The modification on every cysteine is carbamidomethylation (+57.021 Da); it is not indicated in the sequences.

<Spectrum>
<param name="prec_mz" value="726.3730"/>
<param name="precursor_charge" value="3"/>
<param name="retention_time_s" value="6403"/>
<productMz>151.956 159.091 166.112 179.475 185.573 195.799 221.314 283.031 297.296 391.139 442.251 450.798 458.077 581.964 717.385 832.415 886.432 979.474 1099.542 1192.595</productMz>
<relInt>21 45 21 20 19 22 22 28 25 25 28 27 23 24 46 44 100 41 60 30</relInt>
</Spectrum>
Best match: RGTGGVDTAAVGGVFDISNLDR
Est. probability: 90%
Modifications: none
Precursor error: +4.5 ppm
Share of listed intensity explained: 48%
Bond coverage: 6 of 21
Source protein: Creatine kinase U-type, mitochondrial (CKMT1A, A0A671XXI4)
Observed mass: 2176.097 Da
Order not shown by the fragments: R1-A10, I17-R22
Interpreted peaks:
- y6, 717.385
- y7, 832.415
- b10, 886.432
- y8, 979.474
- b13, 1099.542
- y11, 1192.595

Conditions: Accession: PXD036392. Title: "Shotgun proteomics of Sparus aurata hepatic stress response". The origin of the sample is Sparus aurata. Digestion was done with trypsin. Note that the instrument was Q Exactive.